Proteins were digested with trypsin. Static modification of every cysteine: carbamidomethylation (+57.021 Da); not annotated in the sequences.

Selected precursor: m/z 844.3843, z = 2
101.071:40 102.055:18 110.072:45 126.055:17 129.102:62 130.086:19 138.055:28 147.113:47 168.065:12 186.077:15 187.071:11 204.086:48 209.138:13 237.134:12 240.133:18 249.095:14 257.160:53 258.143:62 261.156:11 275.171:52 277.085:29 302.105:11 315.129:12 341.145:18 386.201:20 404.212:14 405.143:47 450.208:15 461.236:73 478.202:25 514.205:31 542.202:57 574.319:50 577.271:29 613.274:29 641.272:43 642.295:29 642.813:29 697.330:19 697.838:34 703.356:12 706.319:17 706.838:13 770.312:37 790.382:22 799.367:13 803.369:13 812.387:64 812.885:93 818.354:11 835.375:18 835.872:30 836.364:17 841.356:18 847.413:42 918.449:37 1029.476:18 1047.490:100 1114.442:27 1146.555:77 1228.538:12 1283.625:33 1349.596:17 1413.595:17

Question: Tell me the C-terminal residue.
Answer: It is lysine (K).

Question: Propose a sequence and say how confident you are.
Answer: M[Oxidation]EQHVEAGSELGEQK
Probability correct: 99%

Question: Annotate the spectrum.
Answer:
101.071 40 imm. Q
102.055 18 imm. E
110.072 45 imm. H
126.055 17 unknown
129.102 62 y1-H2O
130.086 19 y1-NH3
138.055 28 unknown
147.113 47 y1
168.065 12 unknown
186.077 15 unknown
187.071 11 GE internal
204.086 48 unknown
209.138 13 HV-CO internal
237.134 12 HV internal
240.133 18 unknown
249.095 14 a2
257.160 53 y2-H2O
258.143 62 y2-NH3
261.156 11 unknown
275.171 52 y2
277.085 29 b2
302.105 11 unknown
315.129 12 GEQ internal
341.145 18 b3-CH4SO
386.201 20 y3-H2O
404.212 14 y3
405.143 47 b3
450.208 15 unknown
461.236 73 y4
478.202 25 b4-CH4SO
514.205 31 a4
542.202 57 b4
574.319 50 y5
577.271 29 b5-CH4SO
613.274 29 a5
641.272 43 b5
642.295 29 unknown
642.813 29 unknown
697.330 19 y13-H2O^2+
697.838 34 y13-NH3^2+
703.356 12 y6
706.319 17 b6-CH4SO
706.838 13 unknown
770.312 37 b6
790.382 22 y7
799.367 13 unknown
803.369 13 unknown
812.387 64 precursor-CH4SO^2+
812.885 93 precursor-CH4SO^2+ isotope
818.354 11 unknown
835.375 18 precursor-H2O^2+
835.872 30 precursor-NH3^2+
836.364 17 unknown
841.356 18 b7
847.413 42 y8
918.449 37 y9
1029.476 18 y10-H2O
1047.490 100 y10
1114.442 27 b10
1146.555 77 y11
1228.538 12 unknown
1283.625 33 y12
1349.596 17 b13-CH4SO
1413.595 17 b13

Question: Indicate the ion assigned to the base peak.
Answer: m/z 1047.490 = y10; the last 10 residues (EAGSELGEQK), charge 1+.

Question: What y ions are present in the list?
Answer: y1, y2, y3, y4, y5, y6, y7, y8, y9, y10, y11 and y12.

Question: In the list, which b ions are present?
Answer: b2, b3, b4, b5, b6, b7, b10 and b13.

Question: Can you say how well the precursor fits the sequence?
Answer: From the calculated m/z, 844.3832, an error of +1.3 ppm follows.